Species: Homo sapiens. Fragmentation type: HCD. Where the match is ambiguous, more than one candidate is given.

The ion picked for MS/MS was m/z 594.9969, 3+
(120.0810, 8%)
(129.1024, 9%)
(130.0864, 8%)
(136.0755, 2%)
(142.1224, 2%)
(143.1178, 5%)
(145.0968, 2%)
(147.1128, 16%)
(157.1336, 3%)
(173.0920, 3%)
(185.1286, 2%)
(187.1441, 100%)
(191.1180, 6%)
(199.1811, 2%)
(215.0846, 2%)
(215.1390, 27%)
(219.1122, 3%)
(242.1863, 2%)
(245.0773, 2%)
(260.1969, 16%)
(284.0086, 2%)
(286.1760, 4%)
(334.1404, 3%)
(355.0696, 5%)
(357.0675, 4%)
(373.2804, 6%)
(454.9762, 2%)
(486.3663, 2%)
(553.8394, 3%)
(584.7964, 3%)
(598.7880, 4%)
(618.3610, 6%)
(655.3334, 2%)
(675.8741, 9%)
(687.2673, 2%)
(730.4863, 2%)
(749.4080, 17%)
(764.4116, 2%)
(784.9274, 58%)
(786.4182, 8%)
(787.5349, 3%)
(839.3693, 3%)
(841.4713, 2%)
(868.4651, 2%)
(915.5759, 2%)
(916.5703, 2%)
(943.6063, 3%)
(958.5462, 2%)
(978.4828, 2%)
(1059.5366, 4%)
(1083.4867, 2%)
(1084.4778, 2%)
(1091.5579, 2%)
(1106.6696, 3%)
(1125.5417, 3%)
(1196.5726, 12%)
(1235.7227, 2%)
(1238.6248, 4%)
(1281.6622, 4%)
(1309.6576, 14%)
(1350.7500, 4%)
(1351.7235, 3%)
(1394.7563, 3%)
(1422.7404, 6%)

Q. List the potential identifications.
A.
1. TLAFDEYGRPFLIIK	confident

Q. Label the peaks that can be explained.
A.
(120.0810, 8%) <imm. F>
(129.1024, 9%) <y1-H2O>
(130.0864, 8%) <y1-NH3>
(136.0755, 2%) <imm. Y>
(142.1224, 2%) <n/a>
(143.1178, 5%) <n/a>
(145.0968, 2%) <n/a>
(147.1128, 16%) <y1>
(157.1336, 3%) <internal LA-CO>
(173.0920, 3%) <n/a>
(185.1286, 2%) <internal LA>
(187.1441, 100%) <y3 2+>
(191.1180, 6%) <internal AF-CO>
(199.1811, 2%) <n/a>
(215.0846, 2%) <n/a>
(215.1390, 27%) <b2>
(219.1122, 3%) <internal AF>
(242.1863, 2%) <y2-H2O>
(245.0773, 2%) <internal DE>
(260.1969, 16%) <y2>
(284.0086, 2%) <n/a>
(286.1760, 4%) <b3>
(334.1404, 3%) <internal AFD>
(355.0696, 5%) <n/a>
(357.0675, 4%) <n/a>
(373.2804, 6%) <y3>
(454.9762, 2%) <n/a>
(486.3663, 2%) <y4>
(553.8394, 3%) <y9 2+>
(584.7964, 3%) <n/a>
(598.7880, 4%) <n/a>
(618.3610, 6%) <y10 2+>
(655.3334, 2%) <n/a>
(675.8741, 9%) <y11 2+>
(687.2673, 2%) <n/a>
(730.4863, 2%) <y6>
(749.4080, 17%) <y12 2+>
(764.4116, 2%) <n/a>
(784.9274, 58%) <y13 2+>
(786.4182, 8%) <n/a>
(787.5349, 3%) <n/a>
(839.3693, 3%) <n/a>
(841.4713, 2%) <y14 2+>
(868.4651, 2%) <n/a>
(915.5759, 2%) <n/a>
(916.5703, 2%) <n/a>
(943.6063, 3%) <y8>
(958.5462, 2%) <n/a>
(978.4828, 2%) <n/a>
(1059.5366, 4%) <n/a>
(1083.4867, 2%) <n/a>
(1084.4778, 2%) <n/a>
(1091.5579, 2%) <n/a>
(1106.6696, 3%) <y9>
(1125.5417, 3%) <n/a>
(1196.5726, 12%) <n/a>
(1235.7227, 2%) <y10>
(1238.6248, 4%) <n/a>
(1281.6622, 4%) <n/a>
(1309.6576, 14%) <n/a>
(1350.7500, 4%) <y11>
(1351.7235, 3%) <n/a>
(1394.7563, 3%) <n/a>
(1422.7404, 6%) <n/a>

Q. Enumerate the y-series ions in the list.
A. y1, y2, y3, y4, y6, y8, y9, y10, y11, y12, y13 and y14.

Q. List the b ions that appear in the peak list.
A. b2 and b3.

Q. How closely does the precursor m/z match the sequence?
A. Calculation gives m/z 594.9978, hence an error of -1.5 ppm.

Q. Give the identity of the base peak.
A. The signal at m/z 187.1441 is annotated y3 2+: the last 3 residues (IIK), charge 2+.